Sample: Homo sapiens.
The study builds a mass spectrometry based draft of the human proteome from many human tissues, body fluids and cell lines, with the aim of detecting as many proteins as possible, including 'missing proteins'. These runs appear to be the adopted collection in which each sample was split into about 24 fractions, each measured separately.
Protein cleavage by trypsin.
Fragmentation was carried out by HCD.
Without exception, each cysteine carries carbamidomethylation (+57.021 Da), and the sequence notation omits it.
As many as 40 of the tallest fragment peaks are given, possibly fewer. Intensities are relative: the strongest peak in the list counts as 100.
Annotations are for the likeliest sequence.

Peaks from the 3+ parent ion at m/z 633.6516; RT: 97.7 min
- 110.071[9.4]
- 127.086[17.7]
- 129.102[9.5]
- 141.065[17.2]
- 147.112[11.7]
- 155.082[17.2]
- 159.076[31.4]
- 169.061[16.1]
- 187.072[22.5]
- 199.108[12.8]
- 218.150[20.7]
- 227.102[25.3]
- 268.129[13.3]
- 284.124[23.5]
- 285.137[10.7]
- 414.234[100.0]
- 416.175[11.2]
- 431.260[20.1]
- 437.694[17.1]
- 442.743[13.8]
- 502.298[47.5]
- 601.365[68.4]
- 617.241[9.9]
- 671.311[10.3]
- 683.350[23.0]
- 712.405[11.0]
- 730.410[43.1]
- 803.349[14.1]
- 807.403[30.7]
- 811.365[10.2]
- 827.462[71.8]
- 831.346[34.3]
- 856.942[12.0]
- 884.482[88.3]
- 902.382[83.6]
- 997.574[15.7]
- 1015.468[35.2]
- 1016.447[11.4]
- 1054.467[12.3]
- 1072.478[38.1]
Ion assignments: 110.071 is imm H | 127.086 is int(GP-CO) | 129.102 is y1-H2O | 147.112 is y1 | 155.082 is int(GP) | 159.076 is a2 | 169.061 is b2-H2O | 187.072 is b2 | 199.108 is int(PE-CO) | 218.150 is y2 | 227.102 is int(PE) | 268.129 is b3-H2O | 284.124 is int(GPE) | 414.234 is y8 2+ | 416.175 is b7 2+ | 431.260 is y4 | 442.743 is y9 2+ | 502.298 is y5 | 601.365 is y6 | 671.311 is b6 | 683.350 is y13 2+ | 712.405 is y7-H2O | 730.410 is y7 | 803.349 is a7 | 807.403 is y15 2+ | 827.462 is y8 | 831.346 is b7 | 856.942 is y16 2+ | 884.482 is y9 | 902.382 is b8 | 997.574 is y10 | 1015.468 is b9 | 1054.467 is b10-H2O | 1072.478 is b10
Hits:
- (+42.01)-GSVTFHCALGPEVANVAK, firm
Elemental formula: C83H131N23O26S | Calculated mass: 1897.9356 Da | Explained intensity: 93% | Organism: Homo sapiens | Order taken from the database: G1-S2, T4-F5, N15-V16